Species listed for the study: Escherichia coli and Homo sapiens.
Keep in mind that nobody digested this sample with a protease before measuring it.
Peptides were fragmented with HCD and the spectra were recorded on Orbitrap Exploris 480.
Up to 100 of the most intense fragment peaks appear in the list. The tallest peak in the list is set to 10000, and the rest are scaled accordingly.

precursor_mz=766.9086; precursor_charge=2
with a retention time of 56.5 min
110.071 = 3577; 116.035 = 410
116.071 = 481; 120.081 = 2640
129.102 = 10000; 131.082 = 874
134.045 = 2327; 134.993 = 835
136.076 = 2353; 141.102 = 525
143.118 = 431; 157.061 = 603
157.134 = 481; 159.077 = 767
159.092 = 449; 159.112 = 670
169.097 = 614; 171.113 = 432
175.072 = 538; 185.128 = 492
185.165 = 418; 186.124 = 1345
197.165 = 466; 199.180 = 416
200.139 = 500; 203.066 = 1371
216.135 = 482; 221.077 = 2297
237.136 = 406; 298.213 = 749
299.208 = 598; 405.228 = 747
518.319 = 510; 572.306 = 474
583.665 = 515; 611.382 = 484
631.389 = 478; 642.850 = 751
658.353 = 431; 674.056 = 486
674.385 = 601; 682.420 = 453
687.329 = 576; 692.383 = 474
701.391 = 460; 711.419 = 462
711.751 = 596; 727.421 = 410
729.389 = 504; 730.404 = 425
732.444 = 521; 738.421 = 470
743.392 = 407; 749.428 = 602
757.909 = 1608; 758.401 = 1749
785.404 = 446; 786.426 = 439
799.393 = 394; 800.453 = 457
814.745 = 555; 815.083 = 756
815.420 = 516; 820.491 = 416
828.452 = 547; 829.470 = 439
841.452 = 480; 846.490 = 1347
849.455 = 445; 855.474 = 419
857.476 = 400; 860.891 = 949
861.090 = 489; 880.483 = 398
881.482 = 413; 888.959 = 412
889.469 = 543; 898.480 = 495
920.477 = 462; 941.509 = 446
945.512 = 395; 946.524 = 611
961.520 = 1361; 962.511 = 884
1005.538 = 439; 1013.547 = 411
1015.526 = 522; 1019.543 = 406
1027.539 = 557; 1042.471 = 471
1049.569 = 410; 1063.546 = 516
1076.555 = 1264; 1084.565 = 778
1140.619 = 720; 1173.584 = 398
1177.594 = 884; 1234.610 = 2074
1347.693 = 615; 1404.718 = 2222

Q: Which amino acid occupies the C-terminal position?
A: Residue: methionine (M).

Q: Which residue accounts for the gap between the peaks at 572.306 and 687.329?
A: A residue mass of 115.027, that of aspartate (D), matches the observed gap of 115.023.

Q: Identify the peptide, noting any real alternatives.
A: KGLGTDDNTLIRVM (0.99)

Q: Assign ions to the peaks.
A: 405.228 -> y3, 518.319 -> y4, 631.389 -> y5, 732.444 -> y6, 846.490 -> y7, 961.520 -> y8, 1076.555 -> y9, 1177.594 -> y10, 1234.610 -> y11, 1347.693 -> y12, 1404.718 -> y13, 186.124 -> b2, 299.208 -> b3, 572.306 -> b6, 687.329 -> b7, 642.850 -> b12^2, 692.383 -> b13^2, 829.470 -> y7-NH3, 169.097 -> b2-NH3, 757.909 -> precursor-H2O^2, 758.401 -> precursor-NH3^2

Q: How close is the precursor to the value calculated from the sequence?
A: Taking 766.9087 as the calculated m/z, the error equals -0.1 ppm.

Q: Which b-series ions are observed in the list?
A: b2, b3, b6, b7, b12 and b13.